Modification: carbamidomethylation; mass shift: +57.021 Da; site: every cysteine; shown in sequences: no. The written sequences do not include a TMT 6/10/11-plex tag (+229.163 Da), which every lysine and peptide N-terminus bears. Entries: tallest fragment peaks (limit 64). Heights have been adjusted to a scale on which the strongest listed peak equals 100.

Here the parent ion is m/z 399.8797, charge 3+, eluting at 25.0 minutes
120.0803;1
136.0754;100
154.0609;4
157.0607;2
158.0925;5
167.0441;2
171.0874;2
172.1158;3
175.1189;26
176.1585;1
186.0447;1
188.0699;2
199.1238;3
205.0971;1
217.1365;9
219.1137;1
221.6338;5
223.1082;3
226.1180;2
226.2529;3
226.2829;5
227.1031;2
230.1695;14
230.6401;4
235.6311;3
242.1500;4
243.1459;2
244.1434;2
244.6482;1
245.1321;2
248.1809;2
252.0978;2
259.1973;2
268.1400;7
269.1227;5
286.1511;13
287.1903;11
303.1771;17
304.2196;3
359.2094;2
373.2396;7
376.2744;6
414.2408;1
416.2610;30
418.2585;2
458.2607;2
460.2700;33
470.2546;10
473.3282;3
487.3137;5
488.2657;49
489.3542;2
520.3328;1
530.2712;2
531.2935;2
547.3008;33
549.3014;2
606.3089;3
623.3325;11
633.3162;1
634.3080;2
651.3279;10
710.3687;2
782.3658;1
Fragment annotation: imm Y (136.0754), b3 (488.2657), a3 (460.2700), y4 (547.3008), y3 (416.2610), y1 (175.1189), y2 (303.1771), whole tag (230.1695), y2-NH3 (286.1511), b1 (287.1903), a4 (623.3325), b3-H2O (470.2546), b4 (651.3279), MI-CO internal (217.1365), a2 (373.2396), y1-NH3 (158.0925), IQ internal (242.1500), a1 (259.1973), MI internal (245.1321), y5 (710.3687), y4-NH3 (530.2712), b4-NH3 (634.3080), b5 (782.3658), b4-H2O (633.3162)
Shortlist:
- GNSYMIQR	0.99
Calculated mass: 1196.6175 Da
Mass error: -0.2 ppm
Explained intensity: 79%
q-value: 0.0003
Source protein: Integrin alpha-3 (ITGA3, P26006)
Order taken from the database: N2-S3

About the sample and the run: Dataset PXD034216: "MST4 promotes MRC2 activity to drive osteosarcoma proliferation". Organism(s): Homo sapiens. Conditions of this sample: strain: SaOS-2; material: osteosarcoma cells; tmt mix: MST4 overexpression and empty vector control, three replicates each. The digesting enzyme was trypsin. Instrument and fragmentation method: Orbitrap Fusion, HCD.